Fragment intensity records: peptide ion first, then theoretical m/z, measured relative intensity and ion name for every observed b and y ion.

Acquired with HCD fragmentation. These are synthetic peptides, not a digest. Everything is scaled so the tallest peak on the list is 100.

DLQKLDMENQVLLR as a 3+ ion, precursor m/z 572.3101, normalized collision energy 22
1) <175.119, 14> "y1"
2) <229.118, 33> "b2"
3) <250.681, 2> "y4++"
4) <288.203, 21> "y2"
5) <314.711, 3> "y5++"
6) <357.177, 10> "b3"
7) <371.732, 17> "y6++"
8) <401.287, 100> "y3"
9) <422.715, 3> "b7++"
10) <436.253, 2> "y7++"
11) <485.272, 5> "b4"
12) <487.237, 10> "b8++"
13) <500.355, 81> "y4"
14) <501.774, 3> "y8++"
15) <544.258, 17> "b9++"
16) <598.356, 9> "b5"
17) <608.287, 47> "b10++"
18) <628.414, 28> "y5"
19) <657.822, 16> "b11++"
20) <679.877, 17> "y11++"
21) <713.383, 22> "b6"
22) <742.457, 31> "y6"
23) <743.906, 41> "y12++"
24) <844.423, 19> "b7"
25) <871.500, 5> "y7"
26) <973.466, 24> "b8"
27) <1087.509, 7> "b9"
28) <1215.567, 7> "b10"

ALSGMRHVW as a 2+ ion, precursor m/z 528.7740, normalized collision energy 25
1) <185.128, 30> "b2"
2) <205.097, 27> "y1"
3) <272.160, 6> "b3"
4) <304.166, 22> "y2"
5) <329.182, 1> "b4"
6) <377.195, 32> "b7++"
7) <393.197, 5> "y6++"
8) <426.729, 94> "b8++"
9) <436.713, 50> "y7++"
10) <441.224, 3> "y3"
11) <493.255, 23> "y8++"
12) <597.326, 6> "y4"
13) <616.324, 6> "b6"
14) <728.366, 5> "y5"
15) <753.382, 62> "b7"
16) <785.388, 19> "y6"
17) <852.451, 30> "b8"
18) <872.420, 100> "y7"

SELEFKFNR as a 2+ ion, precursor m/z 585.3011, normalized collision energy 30
1) <175.119, 1> "y1"
2) <217.082, 97> "b2"
3) <289.162, 1> "y2"
4) <330.166, 31> "b3"
5) <356.200, 9> "y5++"
6) <420.722, 14> "y6++"
7) <436.230, 3> "y3"
8) <459.209, 12> "b4"
9) <477.264, 68> "y7++"
10) <541.785, 10> "y8++"
11) <564.325, 44> "y4"
12) <606.277, 2> "b5"
13) <711.394, 100> "y5"
14) <840.436, 88> "y6"
15) <953.520, 50> "y7"

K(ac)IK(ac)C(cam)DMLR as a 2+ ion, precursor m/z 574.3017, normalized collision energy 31
1) <175.119, 10> "y1"
2) <284.197, 13> "b2"
3) <288.203, 4> "y2"
4) <365.184, 7> "b5++"
5) <432.707, 12> "y6++"
6) <454.302, 9> "b3"
7) <489.249, 4> "y7++"
8) <534.270, 10> "y4"
9) <694.301, 36> "y5"
10) <864.407, 100> "y6"
11) <977.491, 20> "y7"

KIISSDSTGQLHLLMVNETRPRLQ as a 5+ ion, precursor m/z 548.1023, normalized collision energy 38
1) <147.076, 40> "y1"
2) <242.186, 13> "b2"
3) <260.160, 4> "y2"
4) <335.211, 5> "y5++"
5) <355.270, 23> "b3"
6) <385.735, 41> "y6++"
7) <416.262, 4> "y3"
8) <442.302, 9> "b4"
9) <450.257, 4> "y7++"
10) <507.278, 15> "y8++"
11) <513.314, 22> "y4"
12) <529.334, 7> "b5"
13) <536.300, 33> "y13+++"
14) <556.812, 25> "y9++"
15) <573.994, 6> "y14+++"
16) <613.333, 4> "b17+++"
17) <622.332, 50> "y10++"
18) <634.336, 4> "b12++"
19) <635.688, 22> "y16+++"
20) <644.361, 24> "b6"
21) <669.370, 11> "y17+++"
22) <678.874, 97> "y11++"
23) <698.381, 5> "y18+++"
24) <731.393, 9> "b7"
25) <735.417, 100> "y12++"
26) <803.946, 70> "y13++"
27) <860.488, 23> "y14++"
28) <953.028, 7> "y16++"

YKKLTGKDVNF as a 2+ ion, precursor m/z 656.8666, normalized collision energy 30
1) <166.086, 12> "y1"
2) <280.129, 38> "y2"
3) <292.166, 91> "b2"
4) <379.198, 3> "y3"
5) <420.261, 23> "b3"
6) <467.771, 6> "b8++"
7) <511.287, 53> "y9++"
8) <517.306, 33> "b9++"
9) <533.345, 41> "b4"
10) <574.327, 89> "b10++"
11) <575.335, 47> "y10++"
12) <679.341, 35> "y6"
13) <691.414, 4> "b6"
14) <780.389, 71> "y7"
15) <819.509, 8> "b7"
16) <893.473, 67> "y8"
17) <934.536, 14> "b8"
18) <1021.568, 100> "y9"
19) <1033.604, 34> "b9"

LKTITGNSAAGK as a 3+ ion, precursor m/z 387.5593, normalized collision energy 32
1) <147.113, 31> "y1"
2) <173.608, 1> "y4++"
3) <204.134, 75> "y2"
4) <217.124, 4> "y5++"
5) <242.186, 21> "b2"
6) <275.171, 100> "y3"
7) <279.186, 1> "b5++"
8) <343.234, 20> "b3"
9) <346.208, 47> "y4"
10) <433.241, 51> "y5"
11) <456.318, 5> "b4"
12) <524.293, 5> "y11++"
13) <547.283, 16> "y6"
14) <557.366, 2> "b5"
15) <604.305, 27> "y7"
16) <614.387, 4> "b6"
17) <705.353, 15> "y8"
18) <728.430, 6> "b7"
19) <818.437, 4> "y9"
20) <919.484, 4> "y10"

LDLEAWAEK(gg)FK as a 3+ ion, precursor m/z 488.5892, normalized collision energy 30
1) <147.113, 9> "y1"
2) <229.118, 49> "b2"
3) <294.181, 26> "y2"
4) <342.202, 8> "b3"
5) <368.703, 5> "y5++"
6) <461.743, 7> "y6++"
7) <471.245, 9> "b4"
8) <497.261, 7> "y7++"
9) <536.319, 45> "y3"
10) <542.282, 15> "b5"
11) <585.793, 8> "b9++"
12) <665.362, 70> "y4"
13) <675.838, 8> "y10++"
14) <728.361, 8> "b6"
15) <736.399, 100> "y5"
16) <799.398, 3> "b7"
17) <922.478, 34> "y6"
18) <993.515, 33> "y7"
19) <1122.558, 12> "y8"

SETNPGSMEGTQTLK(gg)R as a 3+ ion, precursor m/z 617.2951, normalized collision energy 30
1) <175.119, 7> "y1"
2) <217.082, 27> "b2"
3) <316.198, 1> "y4++"
4) <318.130, 6> "b3"
5) <417.257, 8> "y2"
6) <430.751, 1> "y6++"
7) <432.173, 3> "b4"
8) <459.262, 2> "y7++"
9) <523.783, 1> "y8++"
10) <530.341, 9> "y3"
11) <589.303, 3> "y9++"
12) <631.389, 21> "y4"
13) <632.819, 2> "y10++"
14) <661.330, 4> "y11++"
15) <673.279, 2> "b7"
16) <709.856, 100> "y12++"
17) <766.878, 5> "y13++"
18) <817.402, 3> "y14++"
19) <860.495, 4> "y6"
20) <917.516, 16> "y7"
21) <1046.559, 8> "y8"
22) <1177.599, 3> "y9"
23) <1264.631, 3> "y10"
24) <1321.653, 2> "y11"
25) <1418.706, 2> "y12"

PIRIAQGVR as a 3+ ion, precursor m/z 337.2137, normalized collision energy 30
1) <175.119, 21> "y1"
2) <184.126, 5> "b3++"
3) <211.144, 2> "b2"
4) <240.668, 1> "b4++"
5) <274.187, 4> "y2"
6) <276.187, 2> "b5++"
7) <331.209, 19> "y3"
8) <367.245, 7> "b3"
9) <400.248, 28> "y7++"
10) <456.791, 100> "y8++"
11) <459.267, 9> "y4"
12) <480.329, 3> "b4"
13) <530.305, 8> "y5"
14) <551.366, 6> "b5"
15) <643.389, 9> "y6"

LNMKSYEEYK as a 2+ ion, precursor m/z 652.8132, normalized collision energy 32
1) <147.113, 47> "y1"
2) <228.134, 100> "b2"
3) <310.176, 71> "y2"
4) <359.175, 11> "b3"
5) <439.219, 16> "y3"
6) <473.729, 11> "y7++"
7) <487.270, 3> "b4"
8) <498.229, 1> "b8++"
9) <539.250, 23> "y8++"
10) <568.261, 13> "y4"
11) <574.302, 7> "b5"
12) <579.760, 1> "b9++"
13) <596.271, 46> "y9++"
14) <731.325, 20> "y5"
15) <737.365, 2> "b6"
16) <818.357, 95> "y6"
17) <866.408, 7> "b7"
18) <946.452, 55> "y7"
19) <995.450, 14> "b8"
20) <1077.492, 43> "y8"
21) <1158.514, 5> "b9"
22) <1191.535, 10> "y9"